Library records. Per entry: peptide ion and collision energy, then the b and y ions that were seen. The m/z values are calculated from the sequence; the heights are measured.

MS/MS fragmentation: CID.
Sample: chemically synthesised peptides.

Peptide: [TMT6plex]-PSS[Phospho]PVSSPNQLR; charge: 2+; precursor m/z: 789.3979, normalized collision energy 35
288.203 ... 0.01 y2 | 414.255 ... 0.04 b2 |
416.262 ... 0.02 y3 | 530.305 ... 0.02 y4 |
581.253 ... 0.03 b3 | 627.357 ... 0.13 y5 |
678.306 ... 0.04 b4 | 714.389 ... 0.20 y6 |
777.375 ... 0.07 b5 | 801.421 ... 0.12 y7 |
864.407 ... 0.01 b6 | 900.490 ... 0.01 y8 |
951.439 ... 0.01 b7 | 997.543 ... 1.00 y9 |
1048.491 ... 0.03 b8 | 1164.541 ... 0.01 y10 |
1251.573 ... 0.02 y11 | 1290.593 ... 0.02 b10 |
1403.677 ... 0.04 b11

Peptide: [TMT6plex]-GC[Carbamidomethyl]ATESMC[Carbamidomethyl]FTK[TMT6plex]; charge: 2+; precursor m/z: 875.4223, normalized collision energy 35
287.192 ... 0.07 b1 | 376.276 ... 0.30 y1 |
447.222 ... 0.24 b2 | 477.323 ... 0.26 y2 |
518.259 ... 0.23 b3 | 619.307 ... 0.26 b4 |
624.392 ... 0.25 y3 | 748.350 ... 0.75 b5 |
784.422 ... 0.52 y4 | 835.382 ... 0.37 b6 |
915.463 ... 0.31 y5 | 966.422 ... 0.24 b7 |
1002.495 ... 1.00 y6 | 1126.453 ... 0.31 b8 |
1131.538 ... 0.36 y7 | 1232.585 ... 0.36 y8 |
1273.521 ... 0.24 b9 | 1303.622 ... 0.20 y9 |
1374.569 ... 0.28 b10 | 1463.653 ... 0.08 y10

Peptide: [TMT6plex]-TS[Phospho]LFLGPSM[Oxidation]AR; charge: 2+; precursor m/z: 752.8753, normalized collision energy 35
246.156 ... 0.03 y2 | 317.652 ... 0.05 y6^2+ |
331.218 ... 0.19 b1 | 374.195 ... 0.01 y7^2+ |
393.191 ... 0.15 y3 | 447.729 ... 0.04 y8^2+ |
480.223 ... 0.03 y4 | 498.216 ... 0.13 b2 |
504.271 ... 0.08 y9^2+ | 577.276 ... 0.35 y5 |
587.770 ... 0.16 y10^2+ | 611.300 ... 0.05 b3 |
634.298 ... 1.00 y6 | 747.382 ... 0.01 y7 |
758.369 ... 0.19 b4 | 871.453 ... 0.95 b5 |
894.450 ... 0.36 y8 | 928.474 ... 0.27 b6 |
1007.534 ... 0.66 y9 | 1025.527 ... 0.02 b7 |
1112.559 ... 0.34 b8 | 1174.533 ... 0.09 y10 |
1259.594 ... 0.02 b9 | 1330.632 ... 0.12 b10

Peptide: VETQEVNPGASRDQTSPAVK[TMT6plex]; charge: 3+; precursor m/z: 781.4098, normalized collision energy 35
322.221 ... 0.12 y4^2+ | 330.166 ... 0.05 b3 |
365.737 ... 0.01 y5^2+ | 376.276 ... 0.14 y1 |
416.260 ... 0.02 y6^2+ | 458.225 ... 0.06 b4 |
475.344 ... 0.10 y2 | 480.290 ... 0.03 y7^2+ |
546.381 ... 0.05 y3 | 587.267 ... 0.12 b5 |
615.854 ... 0.09 y9^2+ | 643.434 ... 0.47 y4 |
659.370 ... 0.15 y10^2+ | 686.336 ... 0.25 b6 |
692.329 ... 0.05 b13^2+ | 694.888 ... 0.13 y11^2+ |
723.399 ... 0.16 y12^2+ | 730.466 ... 0.18 y5 |
756.358 ... 0.09 b14^2+ | 771.925 ... 0.72 y13^2+ |
800.378 ... 0.15 b7 | 806.882 ... 0.05 b15^2+ |
828.947 ... 1.00 y14^2+ | 831.514 ... 0.13 y6 |
850.398 ... 0.28 b16^2+ | 878.481 ... 0.49 y15^2+ |
897.431 ... 0.02 b8 | 934.443 ... 0.07 b18^2+ |
943.003 ... 0.34 y16^2+ | 954.453 ... 0.03 b9 |
959.572 ... 0.02 y7 | 983.977 ... 0.04 b19^2+ |
1007.032 ... 0.15 y17^2+ | 1025.490 ... 0.04 b10 |
1057.556 ... 0.13 y18^2+ | 1074.599 ... 0.02 y8 |
1112.522 ... 0.02 b11 | 1699.788 ... 0.03 b16

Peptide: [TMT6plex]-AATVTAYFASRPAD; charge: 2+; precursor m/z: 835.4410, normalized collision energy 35
301.207 ... 0.27 b1 | 302.135 ... 0.05 y3 |
372.244 ... 0.34 b2 | 458.236 ... 0.01 y4 |
473.292 ... 0.49 b3 | 545.268 ... 0.05 y5 |
572.361 ... 0.40 b4 | 599.299 ... 0.04 y11^2+ |
616.305 ... 0.13 y6 | 649.822 ... 1.00 y12^2+ |
673.408 ... 0.45 b5 | 684.877 ... 0.04 b11^2+ |
733.404 ... 0.33 b12^2+ | 744.445 ... 0.02 b6 |
763.373 ... 0.07 y7 | 768.922 ... 0.11 b13^2+ |
926.437 ... 0.04 y8 | 997.474 ... 0.28 y9 |
1054.577 ... 0.34 b8 | 1098.521 ... 0.55 y10 |
1125.614 ... 0.02 b9 | 1197.590 ... 0.26 y11 |
1298.638 ... 0.36 y12 | 1369.675 ... 0.32 y13

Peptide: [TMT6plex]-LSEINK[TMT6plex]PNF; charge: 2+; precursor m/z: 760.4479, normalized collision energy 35
343.254 ... 0.14 b1 | 377.182 ... 0.06 y3 |
430.286 ... 0.10 b2 | 559.329 ... 0.38 b3 |
572.361 ... 1.00 b6^2+ | 620.887 ... 0.06 b7^2+ |
672.413 ... 0.16 b4 | 677.908 ... 0.89 b8^2+ |
734.440 ... 0.15 y4 | 786.456 ... 0.12 b5 |
848.483 ... 0.22 y5 | 961.567 ... 0.26 y6 |
1090.609 ... 0.10 y7 | 1143.714 ... 0.20 b6 |
1177.641 ... 0.35 y8

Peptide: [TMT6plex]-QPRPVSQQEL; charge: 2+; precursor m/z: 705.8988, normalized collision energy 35
358.229 ... 0.23 b1 | 389.203 ... 0.01 y3 |
404.256 ... 0.02 b5^2+ | 447.772 ... 0.02 b6^2+ |
455.282 ... 0.01 b2 | 511.801 ... 0.05 b7^2+ |
575.830 ... 0.20 b8^2+ | 604.294 ... 0.01 y5 |
611.383 ... 0.07 b3 | 640.351 ... 1.00 b9^2+ |
800.415 ... 0.06 y7 | 807.504 ... 0.06 b5 |
894.536 ... 0.03 b6 | 1022.594 ... 0.06 b7 |
1053.569 ... 0.45 y9 | 1150.653 ... 0.03 b8

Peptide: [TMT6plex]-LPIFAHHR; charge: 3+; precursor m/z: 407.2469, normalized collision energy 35
156.593 ... 0.02 y2^2+ | 175.119 ... 0.25 y1 |
225.122 ... 0.41 y3^2+ | 260.641 ... 0.27 y4^2+ |
312.178 ... 0.38 y2 | 334.175 ... 0.43 y5^2+ |
343.254 ... 0.56 b1 | 390.717 ... 0.22 y6^2+ |
439.243 ... 0.12 y7^2+ | 440.307 ... 0.13 b2 |
449.237 ... 0.66 y3 | 454.781 ... 0.30 b6^2+ |
520.274 ... 0.85 y4 | 523.311 ... 0.49 b7^2+ |
553.391 ... 1.00 b3 | 667.342 ... 0.26 y5 |
700.460 ... 0.30 b4 | 771.497 ... 0.31 b5 |
908.556 ... 0.09 b6

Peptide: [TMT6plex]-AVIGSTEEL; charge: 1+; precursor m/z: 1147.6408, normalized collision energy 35
400.276 ... 0.26 b2 | 513.360 ... 0.33 b3 |
570.381 ... 0.18 b4 | 657.413 ... 0.20 b5 |
748.372 ... 0.04 y7 | 758.461 ... 0.18 b6 |
847.441 ... 0.03 y8 | 887.504 ... 0.60 b7 |
1016.546 ... 1.00 b8

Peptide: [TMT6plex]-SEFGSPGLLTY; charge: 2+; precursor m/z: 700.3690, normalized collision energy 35
283.129 ... 0.26 y2 | 396.213 ... 0.14 y3 |
446.245 ... 0.06 b2 | 593.313 ... 0.09 b3 |
650.335 ... 0.05 b4 | 663.371 ... 0.86 y6 |
737.367 ... 1.00 b5 | 750.403 ... 0.02 y7 |
807.425 ... 0.02 y8 | 891.441 ... 0.04 b7 |
954.493 ... 0.02 y9 | 1004.525 ... 0.38 b8 |
1117.609 ... 0.58 b9 | 1218.657 ... 0.01 b10